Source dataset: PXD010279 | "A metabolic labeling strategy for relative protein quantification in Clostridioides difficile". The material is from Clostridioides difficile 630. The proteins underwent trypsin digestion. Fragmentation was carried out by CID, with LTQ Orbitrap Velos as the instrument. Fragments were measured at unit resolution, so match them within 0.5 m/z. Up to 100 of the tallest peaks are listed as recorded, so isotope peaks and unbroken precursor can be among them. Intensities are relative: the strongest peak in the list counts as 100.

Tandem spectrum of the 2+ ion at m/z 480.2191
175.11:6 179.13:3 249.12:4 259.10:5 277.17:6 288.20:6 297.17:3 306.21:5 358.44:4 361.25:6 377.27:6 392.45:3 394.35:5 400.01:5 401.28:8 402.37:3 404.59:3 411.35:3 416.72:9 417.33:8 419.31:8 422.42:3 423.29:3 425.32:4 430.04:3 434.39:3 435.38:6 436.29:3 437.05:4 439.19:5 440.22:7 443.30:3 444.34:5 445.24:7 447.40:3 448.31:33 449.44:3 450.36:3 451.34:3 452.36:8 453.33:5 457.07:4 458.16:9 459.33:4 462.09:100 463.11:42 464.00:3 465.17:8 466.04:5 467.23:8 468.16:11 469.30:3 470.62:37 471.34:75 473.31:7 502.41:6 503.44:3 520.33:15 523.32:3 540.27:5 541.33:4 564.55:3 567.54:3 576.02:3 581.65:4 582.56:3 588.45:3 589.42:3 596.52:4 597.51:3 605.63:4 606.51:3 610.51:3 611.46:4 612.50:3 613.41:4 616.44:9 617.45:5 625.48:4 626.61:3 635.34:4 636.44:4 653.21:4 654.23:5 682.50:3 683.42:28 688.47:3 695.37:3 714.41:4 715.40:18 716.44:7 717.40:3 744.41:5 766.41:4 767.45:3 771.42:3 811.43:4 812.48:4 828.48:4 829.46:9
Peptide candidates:
1. M[+15.9949]EYTLMR - almost certain
PTMs: oxidation on M1
Error: -1.6 ppm
Backbone bonds with an ion: 6 of 6
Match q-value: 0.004
Protein's organism: Clostridioides difficile
Neutral mass: 958.424 Da
Peaks accounted for:
175.11: y1
249.12: a2
259.10: b2-H2O
277.17: b2
306.21: y2
419.31: y3
440.22: b3
471.34: precursor-H2O 2+
520.33: y4
683.42: y5
812.48: y6